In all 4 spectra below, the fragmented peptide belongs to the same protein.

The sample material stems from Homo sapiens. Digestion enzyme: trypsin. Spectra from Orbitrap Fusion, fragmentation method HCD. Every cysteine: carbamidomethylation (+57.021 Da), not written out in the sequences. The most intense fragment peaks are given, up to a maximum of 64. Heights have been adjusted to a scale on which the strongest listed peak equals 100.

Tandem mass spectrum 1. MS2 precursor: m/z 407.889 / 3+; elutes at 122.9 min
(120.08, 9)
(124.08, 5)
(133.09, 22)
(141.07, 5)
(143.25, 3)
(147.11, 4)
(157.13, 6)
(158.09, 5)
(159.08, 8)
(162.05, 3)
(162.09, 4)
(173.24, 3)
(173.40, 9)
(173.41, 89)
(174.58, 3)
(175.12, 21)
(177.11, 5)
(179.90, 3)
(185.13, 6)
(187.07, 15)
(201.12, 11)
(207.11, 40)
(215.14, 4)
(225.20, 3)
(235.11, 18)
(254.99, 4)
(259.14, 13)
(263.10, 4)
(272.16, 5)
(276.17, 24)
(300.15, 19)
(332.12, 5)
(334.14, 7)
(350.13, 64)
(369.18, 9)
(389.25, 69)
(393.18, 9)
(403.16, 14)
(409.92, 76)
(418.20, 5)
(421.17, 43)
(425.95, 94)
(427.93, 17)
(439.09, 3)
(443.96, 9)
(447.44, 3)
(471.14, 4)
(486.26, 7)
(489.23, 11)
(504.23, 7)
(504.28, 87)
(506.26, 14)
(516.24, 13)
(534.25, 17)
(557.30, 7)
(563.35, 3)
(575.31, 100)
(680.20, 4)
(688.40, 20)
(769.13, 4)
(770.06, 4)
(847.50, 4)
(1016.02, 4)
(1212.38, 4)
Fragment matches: y1 (175.12), y2 (276.17), y3 (389.25), y4 (504.28), y5 (575.31), y6 (688.40), b2 (235.11), b3 (350.13), b4 (421.17), b5 (534.25), y1-NH3 (158.09), y2-NH3 (259.14), y4-H2O (486.26), y5-H2O (557.30), b3-H2O (332.12), b4-H2O (403.16), b5-H2O (516.24), a2 (207.11), a4 (393.18), a5 (506.26), int(AL-CO) (157.13), int(DA-CO) (159.08), int(AL) (185.13), int(DA) (187.07), int(LT) (215.14), int(FD) (263.10), int(DAL) (300.15), int(FDA) (334.14), immonium F (120.08)
Interpretation: SFDALLADLTR (99%)

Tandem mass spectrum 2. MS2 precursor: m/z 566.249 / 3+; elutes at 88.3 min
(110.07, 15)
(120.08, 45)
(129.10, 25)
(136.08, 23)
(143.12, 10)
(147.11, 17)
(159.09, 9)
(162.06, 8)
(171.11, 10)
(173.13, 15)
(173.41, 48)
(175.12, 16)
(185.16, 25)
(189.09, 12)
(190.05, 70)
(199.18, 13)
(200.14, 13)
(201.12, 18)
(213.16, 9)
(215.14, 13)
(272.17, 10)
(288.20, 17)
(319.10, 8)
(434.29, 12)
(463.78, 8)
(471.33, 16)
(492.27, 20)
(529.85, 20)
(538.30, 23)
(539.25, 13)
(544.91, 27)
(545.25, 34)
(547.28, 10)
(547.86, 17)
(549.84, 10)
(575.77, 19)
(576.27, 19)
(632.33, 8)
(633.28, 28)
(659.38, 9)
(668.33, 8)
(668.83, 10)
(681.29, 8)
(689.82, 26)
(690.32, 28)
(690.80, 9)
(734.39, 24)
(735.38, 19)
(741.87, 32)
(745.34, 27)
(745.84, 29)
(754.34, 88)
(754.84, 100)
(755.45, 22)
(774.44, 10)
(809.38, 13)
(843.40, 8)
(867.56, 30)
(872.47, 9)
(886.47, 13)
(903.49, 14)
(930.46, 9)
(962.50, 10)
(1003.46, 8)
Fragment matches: y1 (147.11), y4 (547.28), y6 (809.38), y8 (1003.46), y9++ (575.77), y10++ (633.28), y11++ (689.82), y12++ (754.34), b1 (190.05), b2 (319.10), y1-H2O (129.10), y12-H2O++ (745.34), a1 (162.06), prec-CH4SO+++ (544.91), immonium H (110.07), immonium F (120.08), prec-CH4SO+++ M+1 (545.25), y9++ M+1 (576.27), y11++ M+1 (690.32), y12-H2O++ M+1 (745.84), y12++ M+1 (754.84)
Interpretation: (+42.01)-M(+15.99)ELDFGHFDERDK (99%)

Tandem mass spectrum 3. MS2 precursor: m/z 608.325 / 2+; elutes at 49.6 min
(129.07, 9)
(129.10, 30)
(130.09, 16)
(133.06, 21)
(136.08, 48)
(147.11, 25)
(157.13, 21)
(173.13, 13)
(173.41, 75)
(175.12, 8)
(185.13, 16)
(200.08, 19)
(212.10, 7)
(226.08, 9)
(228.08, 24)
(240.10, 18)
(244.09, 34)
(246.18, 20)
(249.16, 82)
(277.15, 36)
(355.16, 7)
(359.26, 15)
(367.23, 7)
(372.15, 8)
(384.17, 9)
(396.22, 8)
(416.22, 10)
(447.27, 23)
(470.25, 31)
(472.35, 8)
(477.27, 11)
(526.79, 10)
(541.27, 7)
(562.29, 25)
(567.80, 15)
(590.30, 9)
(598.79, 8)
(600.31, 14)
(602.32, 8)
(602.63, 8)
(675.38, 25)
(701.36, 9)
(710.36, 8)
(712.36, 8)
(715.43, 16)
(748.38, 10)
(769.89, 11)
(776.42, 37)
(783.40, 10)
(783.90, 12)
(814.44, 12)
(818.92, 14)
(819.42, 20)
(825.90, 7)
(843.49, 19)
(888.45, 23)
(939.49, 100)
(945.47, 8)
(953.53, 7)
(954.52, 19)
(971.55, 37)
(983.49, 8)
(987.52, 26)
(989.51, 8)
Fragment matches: y1 (147.11), y4 (447.27), y5 (562.29), y6 (675.38), y7 (776.42), y8 (939.49), y8++ (470.25), y9++ (526.79), b2 (277.15), b4 (541.27), y1-H2O (129.10), y1-NH3 (130.09), a2 (249.16), immonium Y (136.08)
Interpretation: YIYTIDGSRK (99%)

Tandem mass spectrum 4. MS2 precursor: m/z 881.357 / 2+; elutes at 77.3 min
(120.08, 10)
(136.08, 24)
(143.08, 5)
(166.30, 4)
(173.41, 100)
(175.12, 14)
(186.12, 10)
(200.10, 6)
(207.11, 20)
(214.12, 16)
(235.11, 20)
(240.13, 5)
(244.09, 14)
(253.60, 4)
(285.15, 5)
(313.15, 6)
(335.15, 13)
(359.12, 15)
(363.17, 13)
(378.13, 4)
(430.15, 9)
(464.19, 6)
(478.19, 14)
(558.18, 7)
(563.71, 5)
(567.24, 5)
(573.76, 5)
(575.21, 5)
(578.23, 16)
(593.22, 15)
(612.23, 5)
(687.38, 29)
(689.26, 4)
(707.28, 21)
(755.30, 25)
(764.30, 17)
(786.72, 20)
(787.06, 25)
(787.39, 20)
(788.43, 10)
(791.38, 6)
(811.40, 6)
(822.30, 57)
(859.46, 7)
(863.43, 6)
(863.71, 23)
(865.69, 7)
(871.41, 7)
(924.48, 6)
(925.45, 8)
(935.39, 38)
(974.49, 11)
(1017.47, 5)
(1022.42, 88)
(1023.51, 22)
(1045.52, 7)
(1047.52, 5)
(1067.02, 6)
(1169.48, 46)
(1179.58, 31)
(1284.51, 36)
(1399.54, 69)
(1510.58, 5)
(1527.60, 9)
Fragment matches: y1 (175.12), y2 (335.15), y3 (464.19), y4 (578.23), y5 (707.28), y6 (822.30), y7 (935.39), y8 (1022.42), y9 (1169.48), y10 (1284.51), y11 (1399.54), y12 (1527.60), y12++ (764.30), b2 (235.11), b3 (363.17), b4 (478.19), b5 (593.22), y5-H2O (689.26), y12-NH3 (1510.58), y12-H2O++ (755.30), b5-H2O (575.21), a2 (207.11), int(AQ) (200.10), int(QD) (244.09), int(QDD) (359.12), int(DDF) (378.13), int(AQDD) (430.15), immonium F (120.08), immonium Y (136.08)
Interpretation: YAQDDFSLDENECR (99%)

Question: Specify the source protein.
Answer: Neuronal migration protein doublecortin (DCX, O43602).

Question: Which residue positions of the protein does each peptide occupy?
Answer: MELDFGHFDERDK (1-13), SFDALLADLTR (79-89), YIYTIDGSRK (103-112), YAQDDFSLDENECR (259-272).

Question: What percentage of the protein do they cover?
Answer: Coverage: 48 of 365 residues, 13%.